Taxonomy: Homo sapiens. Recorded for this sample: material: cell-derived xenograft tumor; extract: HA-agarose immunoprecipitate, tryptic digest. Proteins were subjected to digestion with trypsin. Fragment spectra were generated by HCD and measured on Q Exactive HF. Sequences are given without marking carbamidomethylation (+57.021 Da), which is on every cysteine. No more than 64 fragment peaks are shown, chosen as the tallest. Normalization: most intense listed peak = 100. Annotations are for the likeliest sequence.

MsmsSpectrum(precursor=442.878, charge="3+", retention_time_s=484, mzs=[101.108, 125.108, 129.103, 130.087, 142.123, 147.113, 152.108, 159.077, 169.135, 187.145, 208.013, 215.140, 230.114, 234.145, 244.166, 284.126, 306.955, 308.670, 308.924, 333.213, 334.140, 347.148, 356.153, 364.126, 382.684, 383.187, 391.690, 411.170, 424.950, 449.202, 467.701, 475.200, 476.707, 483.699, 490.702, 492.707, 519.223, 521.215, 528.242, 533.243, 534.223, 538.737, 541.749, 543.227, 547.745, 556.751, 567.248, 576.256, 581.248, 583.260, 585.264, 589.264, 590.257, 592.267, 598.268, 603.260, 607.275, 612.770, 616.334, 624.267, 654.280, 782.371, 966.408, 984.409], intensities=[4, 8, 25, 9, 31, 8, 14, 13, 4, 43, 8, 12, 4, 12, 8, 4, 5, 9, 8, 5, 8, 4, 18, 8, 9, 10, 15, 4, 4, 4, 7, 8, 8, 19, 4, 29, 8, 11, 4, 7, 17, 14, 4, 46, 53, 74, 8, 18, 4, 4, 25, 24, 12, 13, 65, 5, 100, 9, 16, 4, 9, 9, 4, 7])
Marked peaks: no assignments
Proposed sequence: unknown
Observed mass: 1325.612 Da